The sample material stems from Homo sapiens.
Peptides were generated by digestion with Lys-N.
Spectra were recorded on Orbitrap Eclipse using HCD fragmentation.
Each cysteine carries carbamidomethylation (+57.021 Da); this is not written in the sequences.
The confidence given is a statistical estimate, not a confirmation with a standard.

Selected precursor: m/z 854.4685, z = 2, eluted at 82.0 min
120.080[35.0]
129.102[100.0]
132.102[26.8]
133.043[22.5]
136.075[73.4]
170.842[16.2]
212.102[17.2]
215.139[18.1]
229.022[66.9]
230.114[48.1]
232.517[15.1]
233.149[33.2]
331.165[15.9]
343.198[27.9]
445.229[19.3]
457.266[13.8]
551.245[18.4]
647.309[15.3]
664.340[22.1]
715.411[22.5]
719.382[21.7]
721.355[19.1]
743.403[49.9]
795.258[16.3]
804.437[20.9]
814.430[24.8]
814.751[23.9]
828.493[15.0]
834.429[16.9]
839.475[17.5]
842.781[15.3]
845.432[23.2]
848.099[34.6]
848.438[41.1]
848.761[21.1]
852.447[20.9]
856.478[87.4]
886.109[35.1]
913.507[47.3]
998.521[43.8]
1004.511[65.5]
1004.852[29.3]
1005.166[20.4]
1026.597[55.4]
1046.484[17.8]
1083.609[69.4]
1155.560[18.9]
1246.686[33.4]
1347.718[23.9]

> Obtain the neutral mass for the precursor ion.
That works out to 1706.922 Da: (m/z − 1.00728) × 2.

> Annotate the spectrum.
132.102 -> y1; 233.149 -> y2; 852.447 -> y8; 743.403 -> b7; 856.478 -> b8; 913.507 -> b9; 457.266 -> b9++; 1026.597 -> b10; 1083.609 -> b11; 1246.686 -> b12; 1347.718 -> b13; 215.139 -> y2-H2O; 343.198 -> y3-H2O; 445.229 -> y4-NH3; 664.340 -> y6-H2O; 834.429 -> y8-H2O; 839.475 -> b8-NH3; 715.411 -> a7; 828.493 -> a8; 212.102 -> TQ-H2O internal; 230.114 -> TQ internal; 136.075 -> Imm-Y

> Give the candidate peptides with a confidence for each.
KVNNSSLIGLGYTQTL (near certain)